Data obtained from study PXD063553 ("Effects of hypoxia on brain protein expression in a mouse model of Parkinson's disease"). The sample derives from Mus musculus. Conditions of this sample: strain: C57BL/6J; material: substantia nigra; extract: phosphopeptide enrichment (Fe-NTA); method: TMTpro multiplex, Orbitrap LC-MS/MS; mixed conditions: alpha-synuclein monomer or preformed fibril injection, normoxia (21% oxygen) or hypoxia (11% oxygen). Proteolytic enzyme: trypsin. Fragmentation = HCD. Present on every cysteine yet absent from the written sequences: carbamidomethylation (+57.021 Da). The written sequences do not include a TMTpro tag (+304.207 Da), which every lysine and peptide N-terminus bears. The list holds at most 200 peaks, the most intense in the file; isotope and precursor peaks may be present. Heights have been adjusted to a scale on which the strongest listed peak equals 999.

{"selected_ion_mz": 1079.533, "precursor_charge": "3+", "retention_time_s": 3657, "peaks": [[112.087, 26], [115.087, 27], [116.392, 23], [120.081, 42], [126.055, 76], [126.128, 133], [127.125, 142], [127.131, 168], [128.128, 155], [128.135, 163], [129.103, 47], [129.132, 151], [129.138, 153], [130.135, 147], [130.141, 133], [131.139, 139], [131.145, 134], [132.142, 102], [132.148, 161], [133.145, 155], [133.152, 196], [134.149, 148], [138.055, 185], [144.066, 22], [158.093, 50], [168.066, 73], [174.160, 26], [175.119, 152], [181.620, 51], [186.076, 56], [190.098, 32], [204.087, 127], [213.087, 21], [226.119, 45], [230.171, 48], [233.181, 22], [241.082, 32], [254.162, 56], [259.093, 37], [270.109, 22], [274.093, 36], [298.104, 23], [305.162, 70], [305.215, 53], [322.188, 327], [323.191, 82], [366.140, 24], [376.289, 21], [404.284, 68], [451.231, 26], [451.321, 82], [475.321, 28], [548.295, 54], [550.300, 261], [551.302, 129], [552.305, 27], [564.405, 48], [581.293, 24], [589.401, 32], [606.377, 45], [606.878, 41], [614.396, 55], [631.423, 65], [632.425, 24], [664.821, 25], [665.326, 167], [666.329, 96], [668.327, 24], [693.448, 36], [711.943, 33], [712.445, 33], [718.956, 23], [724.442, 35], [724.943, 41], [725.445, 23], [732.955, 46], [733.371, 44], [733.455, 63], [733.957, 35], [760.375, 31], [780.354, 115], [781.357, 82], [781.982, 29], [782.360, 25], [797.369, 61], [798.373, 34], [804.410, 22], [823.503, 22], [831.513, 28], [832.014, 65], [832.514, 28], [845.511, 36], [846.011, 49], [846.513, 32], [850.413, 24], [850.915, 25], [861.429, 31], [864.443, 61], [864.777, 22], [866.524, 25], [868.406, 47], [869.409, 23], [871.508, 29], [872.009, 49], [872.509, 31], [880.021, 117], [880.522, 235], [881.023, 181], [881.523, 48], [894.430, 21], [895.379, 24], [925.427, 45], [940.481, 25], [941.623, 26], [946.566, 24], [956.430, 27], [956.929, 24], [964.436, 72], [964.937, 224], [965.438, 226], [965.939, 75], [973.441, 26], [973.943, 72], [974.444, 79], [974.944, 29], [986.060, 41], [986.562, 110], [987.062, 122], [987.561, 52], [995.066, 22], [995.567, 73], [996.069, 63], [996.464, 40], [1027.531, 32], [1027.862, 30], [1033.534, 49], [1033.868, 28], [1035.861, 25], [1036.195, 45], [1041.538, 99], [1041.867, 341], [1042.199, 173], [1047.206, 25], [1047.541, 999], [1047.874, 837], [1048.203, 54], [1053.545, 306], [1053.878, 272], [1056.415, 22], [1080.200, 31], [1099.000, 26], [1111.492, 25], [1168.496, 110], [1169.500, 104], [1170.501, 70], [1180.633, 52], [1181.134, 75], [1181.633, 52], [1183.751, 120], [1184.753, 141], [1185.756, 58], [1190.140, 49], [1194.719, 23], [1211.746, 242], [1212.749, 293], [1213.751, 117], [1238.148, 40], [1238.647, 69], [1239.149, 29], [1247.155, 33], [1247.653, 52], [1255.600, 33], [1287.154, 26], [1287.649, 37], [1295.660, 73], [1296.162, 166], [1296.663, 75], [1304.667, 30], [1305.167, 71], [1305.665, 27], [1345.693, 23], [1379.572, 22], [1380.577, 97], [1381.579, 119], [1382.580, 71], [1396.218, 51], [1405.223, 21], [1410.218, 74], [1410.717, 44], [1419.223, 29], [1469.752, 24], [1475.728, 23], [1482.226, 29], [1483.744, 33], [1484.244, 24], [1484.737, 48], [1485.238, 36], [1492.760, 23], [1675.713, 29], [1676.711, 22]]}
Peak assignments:
- 175.119: y_1
- 322.188: y_2
- 451.231: y_3
- 226.119: y_3 2+
- 550.300: y_4
- 665.326: y_5
- 780.354: y_6
- 895.379: y_7
- 1168.496: y_9
- 1380.577: y_11
- 404.284: b_1
- 475.321: b_2
- 631.423: b_3
- 1211.746: b_8
- 606.377: b_8 2+
- 732.955: b_10 2+
- 845.511: b_12 2+
- 158.093: y_1-NH3
- 305.162: y_2-NH3
- 964.436: y_16-H3PO4 2+
- 614.396: b_3-NH3
- 1194.719: b_8-NH3
- 724.442: b_10-NH3 2+
- 880.021: b_13-H3PO4 2+
- 986.060: b_15-H3PO4 2+
- 376.289: a_1
- 1183.751: a_8
- 112.087: immonium R-NH3
- 120.081: immonium F
- 305.215: whole tag
- 126.128: reporter
- 127.125: reporter
- 127.131: reporter
- 128.128: reporter
- 128.135: reporter
- 129.132: reporter
- 129.138: reporter
- 130.135: reporter
- 130.141: reporter
- 131.139: reporter
- 131.145: reporter
- 132.142: reporter
- 132.148: reporter
- 133.145: reporter
- 133.152: reporter
- 134.149: reporter
- 323.191: y_2 M+1
- 551.302: y_4 M+1
- 552.305: y_4 M+2
- 606.878: b_8 2+ M+1
- 632.425: b_3 M+1
- 666.329: y_5 M+1
- 724.943: b_10-NH3 2+ M+1
- 725.445: b_10-NH3 2+ M+2
- 733.455: b_10 2+ M+1
- 733.957: b_10 2+ M+2
- 781.357: y_6 M+1
- 782.360: y_6 M+2
- 846.011: b_12 2+ M+1
- 846.513: b_12 2+ M+2
- 880.522: b_13-H3PO4 2+ M+1
- 881.023: b_13-H3PO4 2+ M+2
- 881.523: b_13-H3PO4 2+ M+3
- 1169.500: y_9 M+1
- 1170.501: y_9 M+2
- 1184.753: a_8 M+1
- 1185.756: a_8 M+2
- 1212.749: b_8 M+1
- 1213.751: b_8 M+2
- 1381.579: y_11 M+1
- 1382.580: y_11 M+2
Candidates, best first:
1) VARPQILEPRPQS[Phospho]PDLCDDDVEFR	confident, 99%
Calculated mass: 3235.5658 Da
Backbone bonds with an ion: 15 of 23
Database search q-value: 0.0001
Source protein: Septin-4 (Septin4, P28661)
Position in protein: 56-79
Measured neutral mass: 3235.577 Da
Residues the ladder does not order: P4-E8, P9-R10, P11-Q12, P14-D15, L16-C17